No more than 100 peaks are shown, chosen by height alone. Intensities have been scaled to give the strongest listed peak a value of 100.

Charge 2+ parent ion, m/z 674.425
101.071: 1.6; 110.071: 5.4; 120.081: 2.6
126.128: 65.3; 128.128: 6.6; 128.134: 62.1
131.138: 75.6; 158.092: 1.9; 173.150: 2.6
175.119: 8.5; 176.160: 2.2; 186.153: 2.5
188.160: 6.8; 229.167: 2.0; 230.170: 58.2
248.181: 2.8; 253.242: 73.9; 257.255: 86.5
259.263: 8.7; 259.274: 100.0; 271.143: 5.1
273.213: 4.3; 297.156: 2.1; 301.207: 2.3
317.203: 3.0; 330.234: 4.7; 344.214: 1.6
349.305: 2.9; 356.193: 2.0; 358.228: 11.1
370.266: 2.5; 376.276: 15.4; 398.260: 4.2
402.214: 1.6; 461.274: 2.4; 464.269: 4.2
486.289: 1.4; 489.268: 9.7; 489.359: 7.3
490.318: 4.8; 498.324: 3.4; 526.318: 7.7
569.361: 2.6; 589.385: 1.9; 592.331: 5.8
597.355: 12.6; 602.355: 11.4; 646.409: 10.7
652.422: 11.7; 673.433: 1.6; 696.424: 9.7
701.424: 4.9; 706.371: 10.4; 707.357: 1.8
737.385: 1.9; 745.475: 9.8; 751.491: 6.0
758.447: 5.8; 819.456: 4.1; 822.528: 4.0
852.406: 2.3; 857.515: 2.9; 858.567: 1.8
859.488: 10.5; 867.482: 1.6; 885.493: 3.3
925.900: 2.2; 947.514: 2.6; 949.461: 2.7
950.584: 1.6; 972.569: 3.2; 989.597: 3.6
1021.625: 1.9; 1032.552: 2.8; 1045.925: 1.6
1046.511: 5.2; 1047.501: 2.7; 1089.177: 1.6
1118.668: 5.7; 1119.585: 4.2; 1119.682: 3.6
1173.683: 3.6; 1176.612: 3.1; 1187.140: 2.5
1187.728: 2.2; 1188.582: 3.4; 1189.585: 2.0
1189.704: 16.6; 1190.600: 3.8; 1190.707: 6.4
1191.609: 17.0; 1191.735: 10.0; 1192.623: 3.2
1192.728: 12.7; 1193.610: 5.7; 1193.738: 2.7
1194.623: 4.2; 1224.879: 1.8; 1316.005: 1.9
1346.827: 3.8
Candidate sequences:
1. [+229.1629]-PAQAVYLK[+229.1629], highly likely
Modified residues: a TMT 6/10/11-plex tag on the N-terminus and a TMT 6/10/11-plex tag on K8
Molecular formula: C58[13C]8H108N12[15N]2O15
Matched intensity: 38%
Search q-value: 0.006
Protein: Coronin-1B/1C/6 (MGAL_10B050757, A0A8B6EMU2)
Location: 10-17
Taxon: Mytilus galloprovincialis
Precursor neutral mass: 1346.835 Da
Residues the ladder does not order: none
Fragment annotation:
376.276,y1
489.359,y2
652.422,y3
751.491,y4
822.528,y5
950.584,y6
1021.625,y7
398.260,b2
526.318,b3
597.355,b4
696.424,b5
859.488,b6
972.569,b7
370.266,a2
498.324,a3
569.361,a4
101.071,Q immonium
230.170,intact tag
126.128,reporter
128.128,reporter
128.134,reporter
131.138,reporter

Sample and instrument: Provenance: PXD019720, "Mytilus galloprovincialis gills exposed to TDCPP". Sample organism: Mytilus galloprovincialis. The digestion used trypsin. Recorded on LTQ Orbitrap Elite.